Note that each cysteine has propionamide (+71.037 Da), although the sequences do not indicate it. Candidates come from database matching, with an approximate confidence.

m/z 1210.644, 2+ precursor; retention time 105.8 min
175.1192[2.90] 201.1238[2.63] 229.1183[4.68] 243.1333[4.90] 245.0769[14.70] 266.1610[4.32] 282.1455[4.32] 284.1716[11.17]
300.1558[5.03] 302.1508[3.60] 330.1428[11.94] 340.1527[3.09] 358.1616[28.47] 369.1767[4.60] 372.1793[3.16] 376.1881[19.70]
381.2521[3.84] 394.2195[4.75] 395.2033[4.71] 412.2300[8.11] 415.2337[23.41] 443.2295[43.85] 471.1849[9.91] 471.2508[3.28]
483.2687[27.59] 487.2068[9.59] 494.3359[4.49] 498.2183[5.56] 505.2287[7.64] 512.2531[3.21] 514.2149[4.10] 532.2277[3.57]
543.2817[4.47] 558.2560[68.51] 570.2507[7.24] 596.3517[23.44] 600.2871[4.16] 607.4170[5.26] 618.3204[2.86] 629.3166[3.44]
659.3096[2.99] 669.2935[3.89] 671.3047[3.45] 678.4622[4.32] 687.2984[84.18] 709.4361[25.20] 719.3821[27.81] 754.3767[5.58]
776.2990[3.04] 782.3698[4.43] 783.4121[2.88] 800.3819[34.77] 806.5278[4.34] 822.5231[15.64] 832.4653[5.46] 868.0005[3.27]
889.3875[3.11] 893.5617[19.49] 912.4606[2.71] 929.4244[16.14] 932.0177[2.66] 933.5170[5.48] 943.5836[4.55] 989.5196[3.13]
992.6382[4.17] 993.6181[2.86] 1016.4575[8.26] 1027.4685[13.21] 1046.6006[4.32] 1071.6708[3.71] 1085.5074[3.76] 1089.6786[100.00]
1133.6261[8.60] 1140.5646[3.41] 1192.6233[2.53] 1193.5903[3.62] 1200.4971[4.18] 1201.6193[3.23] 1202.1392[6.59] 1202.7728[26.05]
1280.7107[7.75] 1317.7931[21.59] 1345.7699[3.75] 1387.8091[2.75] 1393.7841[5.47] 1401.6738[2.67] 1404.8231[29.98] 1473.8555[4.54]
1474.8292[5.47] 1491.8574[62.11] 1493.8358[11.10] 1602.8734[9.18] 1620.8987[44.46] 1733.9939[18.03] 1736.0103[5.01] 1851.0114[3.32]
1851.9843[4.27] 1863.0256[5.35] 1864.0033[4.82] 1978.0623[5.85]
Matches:
#1 [-17.0265]-QAFLDELESSDLPVALLLAQHK, probability 0.99
Modifications: cyclisation to pyroglutamate on the N-terminus
Molecular formula: C110H174N26O35
Monoisotopic mass: 2419.2635 Da
Share of listed intensity explained: 79%
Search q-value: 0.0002
Protein: CDK-activating kinase assembly factor MAT1 (MNAT1, P51948)
Residues: 181-202
Species: Homo sapiens
Measured neutral mass: 2419.273 Da
Order not shown by the fragments: Q1-F3, H21-K22
Interpreted peaks:
  1089.6786 y10
  687.2984 b6
  558.2560 b5
  1491.8574 y14
  1620.8987 y15
  443.2295 b4
  800.3819 b7
  1404.8231 y13
  358.1616 int. LDE
  483.2687 y4
  1202.7728 y11
  709.4361 y6
  596.3517 y5
  415.2337 a4
  1317.7931 y12
  376.1881 int. FLD
  893.5617 y8
  1733.9939 y16
  929.4244 b8
  822.5231 y7
  245.0769 int. DE
  330.1428 b3
  284.1716 y2
  487.2068 int. DELE
  1602.8734 y15-H2O
  1016.4575 b9
  412.2300 y3
  505.2287 int. FLDE
  1202.1392 parent-NH3++
  1978.0623 y18
  1474.8292 y14-NH3
  1863.0256 y17
  607.4170 int. PVALLL
  243.1333 int. EL
  394.2195 y3-H2O
  395.2033 y3-NH3
  229.1183 int. LD
  1473.8555 y14-H2O
  494.3359 int. PVALL
  782.3698 b7-H2O
  266.1610 y2-H2O
  1200.4971 b11-H2O
  992.6382 y9
  669.2935 b6-H2O
  381.2521 int. LPVA
  302.1508 a3
  372.1793 int. ELE
  989.5196 y18++
  340.1527 int. LDE-H2O
  1387.8091 y13-NH3
  932.0177 y17++
  201.1238 int. LD-CO

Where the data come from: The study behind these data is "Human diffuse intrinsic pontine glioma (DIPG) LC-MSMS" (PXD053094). The sample material stems from Homo sapiens. Sample conditions: material: anti-Flag immunoprecipitate from whole-cell lysate; extract: Flag affinity pull-down, SDS-PAGE gel bands. Digestion: trypsin. Acquisition details: instrument Q Exactive HF, fragmentation HCD.